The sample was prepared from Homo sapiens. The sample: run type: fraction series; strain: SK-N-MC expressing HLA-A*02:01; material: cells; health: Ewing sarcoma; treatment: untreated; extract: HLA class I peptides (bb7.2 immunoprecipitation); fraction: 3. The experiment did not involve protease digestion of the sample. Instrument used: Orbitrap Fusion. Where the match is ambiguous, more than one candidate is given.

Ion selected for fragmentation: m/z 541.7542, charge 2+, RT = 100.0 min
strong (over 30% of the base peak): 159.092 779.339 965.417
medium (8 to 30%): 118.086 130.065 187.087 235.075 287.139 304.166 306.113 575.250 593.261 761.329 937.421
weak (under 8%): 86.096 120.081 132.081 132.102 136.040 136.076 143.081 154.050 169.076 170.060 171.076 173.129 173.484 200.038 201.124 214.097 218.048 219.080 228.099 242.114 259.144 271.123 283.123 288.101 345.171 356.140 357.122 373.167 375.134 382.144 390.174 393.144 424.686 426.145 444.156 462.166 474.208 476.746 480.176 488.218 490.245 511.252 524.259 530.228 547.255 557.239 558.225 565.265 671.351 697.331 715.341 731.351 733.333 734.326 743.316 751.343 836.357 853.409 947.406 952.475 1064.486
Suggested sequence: SM(ox)ASSIWWV (99%)
Calculated monoisotopic mass: 1081.4903 Da
Precursor error: +3.3 ppm
Bonds covered: 7 of 8
Fragment ions: 86.096 = immonium L/I | 118.086 = y1 | 159.092 = immonium W | 171.076 = b2-CH4SO | 173.129 = internal-SI-CO | 201.124 = internal-SI | 219.080 = internal-M(ox)A | 235.075 = b2 | 242.114 = b3-CH4SO | 288.101 = b3-H2O | 304.166 = y2 | 306.113 = b3 | 345.171 = internal-WW-CO | 373.167 = internal-WW | 375.134 = b4-H2O | 393.144 = b4 | 462.166 = b5-H2O | 480.176 = b5 | 490.245 = y3 | 565.265 = a6 | 575.250 = b6-H2O | 593.261 = b6 | 715.341 = b7-CH4SO | 751.343 = a7 | 761.329 = b7-H2O | 779.339 = b7 | 937.421 = a8 | 947.406 = b8-H2O | 965.417 = b8